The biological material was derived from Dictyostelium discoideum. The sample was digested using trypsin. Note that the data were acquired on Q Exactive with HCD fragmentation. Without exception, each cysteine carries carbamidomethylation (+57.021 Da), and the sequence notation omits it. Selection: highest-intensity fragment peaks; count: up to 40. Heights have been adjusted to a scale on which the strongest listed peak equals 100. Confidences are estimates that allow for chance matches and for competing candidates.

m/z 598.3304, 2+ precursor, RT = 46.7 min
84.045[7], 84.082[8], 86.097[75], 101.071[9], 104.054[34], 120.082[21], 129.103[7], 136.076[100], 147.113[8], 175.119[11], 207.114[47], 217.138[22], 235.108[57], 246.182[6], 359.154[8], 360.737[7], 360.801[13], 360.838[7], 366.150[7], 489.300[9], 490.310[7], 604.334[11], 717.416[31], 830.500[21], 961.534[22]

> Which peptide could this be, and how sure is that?
YAMILDSGVVK 99%

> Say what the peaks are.
147.113 is y1; 246.182 is y2; 489.300 is y5; 604.334 is y6; 717.416 is y7; 830.500 is y8; 961.534 is y9; 235.108 is b2; 366.150 is b3; 129.103 is y1-H2O; 207.114 is a2; 359.154 is DSGV internal; 84.082 is immonium K-NH3; 86.097 is immonium L/I; 104.054 is immonium M; 136.076 is immonium Y